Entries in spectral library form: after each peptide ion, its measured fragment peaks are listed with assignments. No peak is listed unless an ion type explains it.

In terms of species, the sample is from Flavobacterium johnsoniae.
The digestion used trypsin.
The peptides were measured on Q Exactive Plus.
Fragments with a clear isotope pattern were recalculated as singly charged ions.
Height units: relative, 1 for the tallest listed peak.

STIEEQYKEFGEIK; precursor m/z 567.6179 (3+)
120.081 0.19 F immonium
129.102 0.44 y1-H2O
130.086 0.23 y1-NH3
136.076 0.71 Y immonium
147.113 0.42 y1
161.092 0.46 a2
171.077 0.11 b2-H2O
187.144 0.29 internal-TI-CO
189.087 0.35 b2
197.128 0.09 internal-TI-H2O
215.139 0.20 internal-TI
243.134 0.22 internal-IE
260.197 0.40 y2
284.160 0.08 b3-H2O
369.142 0.11 internal-EEQ-H2O
387.151 0.07 internal-EEQ
593.331 0.18 y5
722.371 0.28 y6
850.471 0.22 y7
1013.531 0.34 y8
1252.627 0.20 y10-H2O
1270.635 0.22 y10
1381.660 0.59 y11-H2O
1399.675 0.96 y11
1512.756 1.00 y12
Conf.: 0.99